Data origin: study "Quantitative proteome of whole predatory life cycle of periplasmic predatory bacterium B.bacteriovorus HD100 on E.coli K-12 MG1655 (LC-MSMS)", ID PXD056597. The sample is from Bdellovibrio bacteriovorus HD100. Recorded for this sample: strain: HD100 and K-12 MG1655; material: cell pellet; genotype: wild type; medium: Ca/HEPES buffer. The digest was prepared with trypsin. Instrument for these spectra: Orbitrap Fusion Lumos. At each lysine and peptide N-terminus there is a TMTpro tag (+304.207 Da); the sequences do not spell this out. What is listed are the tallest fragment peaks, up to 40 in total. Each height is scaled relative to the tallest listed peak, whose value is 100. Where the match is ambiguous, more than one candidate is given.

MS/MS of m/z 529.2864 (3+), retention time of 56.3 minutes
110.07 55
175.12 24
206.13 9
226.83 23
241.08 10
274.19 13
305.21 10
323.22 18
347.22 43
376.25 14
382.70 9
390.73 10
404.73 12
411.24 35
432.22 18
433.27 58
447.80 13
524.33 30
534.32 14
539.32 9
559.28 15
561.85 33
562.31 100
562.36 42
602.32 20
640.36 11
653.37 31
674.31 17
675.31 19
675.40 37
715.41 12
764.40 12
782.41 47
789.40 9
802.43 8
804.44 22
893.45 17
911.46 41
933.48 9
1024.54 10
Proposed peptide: QELEEELHVR
Confidence in the match: 0.99
Mods: only the fixed ones
Molecular formula: C62[13C]7H113N17[15N]2O23
Intensity explained: 62%
Cleavages seen: 9 of 9
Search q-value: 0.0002
From protein: ABC transporter substrate-binding protein (Bd1982, Q6MLM5)
Location: 41-50
Organism: Bdellovibrio bacteriovorus
What each peak is:
110.07 55 Imm-H
175.12 24 y1
206.13 9 y3^2
226.83 23 none
241.08 10 none
274.19 13 y2
305.21 10 intact tag
323.22 18 none
347.22 43 none
376.25 14 none
382.70 9 y6-H2O^2
390.73 10 none
404.73 12 none
411.24 35 y3
432.22 18 none
433.27 58 b1
447.80 13 none
524.33 30 y4
534.32 14 a2
539.32 9 none
559.28 15 none
561.85 33 none
562.31 100 b2
562.36 42 none
602.32 20 none
640.36 11 none
653.37 31 y5
674.31 17 none
675.31 19 none
675.40 37 b3
715.41 12 none
764.40 12 y6-H2O
782.41 47 y6
789.40 9 none
802.43 8 none
804.44 22 b4
893.45 17 y7-H2O
911.46 41 y7
933.48 9 b5
1024.54 10 y8